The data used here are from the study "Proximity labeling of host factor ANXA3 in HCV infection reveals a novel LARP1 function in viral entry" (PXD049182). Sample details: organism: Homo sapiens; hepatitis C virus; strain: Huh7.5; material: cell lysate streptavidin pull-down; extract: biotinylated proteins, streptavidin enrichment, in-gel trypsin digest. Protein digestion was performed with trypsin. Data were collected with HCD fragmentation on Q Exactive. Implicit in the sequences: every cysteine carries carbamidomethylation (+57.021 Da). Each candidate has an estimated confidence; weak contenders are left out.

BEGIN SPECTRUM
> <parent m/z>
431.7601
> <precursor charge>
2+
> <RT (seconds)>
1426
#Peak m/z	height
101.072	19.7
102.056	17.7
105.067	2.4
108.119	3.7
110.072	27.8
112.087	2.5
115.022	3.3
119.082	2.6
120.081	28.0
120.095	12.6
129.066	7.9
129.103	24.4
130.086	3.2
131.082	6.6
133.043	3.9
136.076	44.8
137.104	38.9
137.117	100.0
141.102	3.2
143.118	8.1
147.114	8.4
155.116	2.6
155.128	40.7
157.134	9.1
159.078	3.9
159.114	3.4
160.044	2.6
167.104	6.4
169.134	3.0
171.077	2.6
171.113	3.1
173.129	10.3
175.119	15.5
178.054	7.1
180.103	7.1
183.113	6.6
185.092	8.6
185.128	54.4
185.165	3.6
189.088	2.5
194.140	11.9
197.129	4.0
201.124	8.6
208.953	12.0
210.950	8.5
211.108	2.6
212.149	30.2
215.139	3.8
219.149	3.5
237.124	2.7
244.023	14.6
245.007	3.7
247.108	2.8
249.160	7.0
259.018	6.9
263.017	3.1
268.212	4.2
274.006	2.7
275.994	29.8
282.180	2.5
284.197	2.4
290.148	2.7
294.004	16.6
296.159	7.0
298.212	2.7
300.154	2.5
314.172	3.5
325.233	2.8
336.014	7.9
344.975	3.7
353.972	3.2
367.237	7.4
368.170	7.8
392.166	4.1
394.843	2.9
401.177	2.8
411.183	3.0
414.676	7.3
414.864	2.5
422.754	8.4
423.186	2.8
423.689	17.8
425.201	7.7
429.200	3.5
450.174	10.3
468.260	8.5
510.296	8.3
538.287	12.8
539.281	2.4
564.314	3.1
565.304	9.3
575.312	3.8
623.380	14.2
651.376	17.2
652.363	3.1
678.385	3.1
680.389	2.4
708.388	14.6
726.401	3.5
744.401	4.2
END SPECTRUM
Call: ER(+10)ELLGK(+8)
Estimated confidence: very high, 99%
Elemental formula: C24[13C]12H65N5[15N]6O12; Error: +2.0 ppm; Backbone bonds with an ion: 6 of 6; Protein: Extended synaptotagmin-1 (ESYT1, Q9BSJ8); Residues whose order the peaks leave open: none
Peaks accounted for: 102.056 a1, 137.117 y1-H2O, 155.128 y1, 194.140 y2-H2O, 212.149 y2, 296.159 b2, 325.233 y3, 367.237 y6(2+), 422.754 prec-H2O(2+), 425.201 b3, 538.287 b4, 651.376 b5, 708.388 b6